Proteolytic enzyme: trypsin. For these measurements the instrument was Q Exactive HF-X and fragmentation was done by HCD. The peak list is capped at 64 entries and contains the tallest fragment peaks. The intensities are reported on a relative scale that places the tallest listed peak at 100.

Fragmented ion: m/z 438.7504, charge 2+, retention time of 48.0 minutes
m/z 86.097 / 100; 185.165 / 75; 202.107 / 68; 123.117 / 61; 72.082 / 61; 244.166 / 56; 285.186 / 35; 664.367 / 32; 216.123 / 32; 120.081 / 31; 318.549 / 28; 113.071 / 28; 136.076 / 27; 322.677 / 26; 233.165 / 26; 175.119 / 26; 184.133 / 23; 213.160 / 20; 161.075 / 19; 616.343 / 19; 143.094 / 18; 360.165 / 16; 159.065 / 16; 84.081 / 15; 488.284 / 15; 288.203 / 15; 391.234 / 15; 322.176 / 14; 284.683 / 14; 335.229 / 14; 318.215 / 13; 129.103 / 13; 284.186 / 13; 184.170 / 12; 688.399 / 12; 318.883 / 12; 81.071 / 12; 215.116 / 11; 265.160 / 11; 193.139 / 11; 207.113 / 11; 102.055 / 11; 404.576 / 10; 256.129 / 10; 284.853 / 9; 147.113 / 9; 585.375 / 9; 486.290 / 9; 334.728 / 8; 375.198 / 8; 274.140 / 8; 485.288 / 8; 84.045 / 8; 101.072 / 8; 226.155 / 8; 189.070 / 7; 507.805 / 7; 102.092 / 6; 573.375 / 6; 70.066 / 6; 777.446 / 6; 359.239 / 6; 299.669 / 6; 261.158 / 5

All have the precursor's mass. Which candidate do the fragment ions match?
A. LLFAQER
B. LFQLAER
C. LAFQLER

Result: B, LFQLAER. The counts of b and y ions that match are 1 for A, 5 for B and 1 for C.

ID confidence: probable, 90%
Fragment matches:
175.119	y1
375.198	y3
488.284	y4
616.343	y5
261.158	b2
299.669	y5-H2O++
233.165	a2
84.045	immonium E-H2O
86.097	immonium L/I
101.072	immonium Q
102.055	immonium E
120.081	immonium F